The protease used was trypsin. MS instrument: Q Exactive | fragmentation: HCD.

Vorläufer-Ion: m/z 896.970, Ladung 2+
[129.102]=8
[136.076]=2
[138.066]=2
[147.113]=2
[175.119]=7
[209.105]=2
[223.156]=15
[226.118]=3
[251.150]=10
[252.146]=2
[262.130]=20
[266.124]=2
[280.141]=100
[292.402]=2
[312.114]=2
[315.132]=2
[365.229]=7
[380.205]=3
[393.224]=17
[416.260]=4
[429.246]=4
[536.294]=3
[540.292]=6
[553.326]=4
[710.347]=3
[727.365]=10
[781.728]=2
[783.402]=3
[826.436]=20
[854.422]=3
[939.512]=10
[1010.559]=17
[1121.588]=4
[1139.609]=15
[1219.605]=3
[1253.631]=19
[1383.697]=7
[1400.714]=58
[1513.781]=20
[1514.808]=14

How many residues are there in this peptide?
The peptide has 15 residues.

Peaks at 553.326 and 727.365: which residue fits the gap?
Observed difference: 174.039. Matching residue: cysteine (C) with propionamide. Residue mass: 174.046.

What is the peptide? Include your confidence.
AAHIFNEALVC[Propionamide]HQIR - 90%

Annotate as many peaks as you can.
y1 at 175.119, y3 at 416.260, y4 at 553.326, y5 at 727.365, y6 at 826.436, y7 at 939.512, y8 at 1010.559, y9 at 1139.609, y10 at 1253.631, y11 at 1400.714, y12 at 1513.781, b3 at 280.141, b4 at 393.224, b5 at 540.292, b8 at 854.422, y4-NH3 at 536.294, y5-NH3 at 710.347, y9-H2O at 1121.588, y11-NH3 at 1383.697, b3-H2O at 262.130, a3 at 252.146, a4 at 365.229, int. AH at 209.105, int. HI-CO at 223.156, int. HI at 251.150, int. HQ at 266.124, int. C[Propionamide]H at 312.114, int. NEA at 315.132

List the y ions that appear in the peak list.
y1, y3, y4, y5, y6, y7, y8, y9, y10, y11 and y12.

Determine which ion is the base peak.
The ion observed at m/z 280.141 is b3. It represents the first 3 residues (AAH), charge 1+.

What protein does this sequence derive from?
Unconventional myosin-Ib (MYO1B, O43795), residues 603 to 617.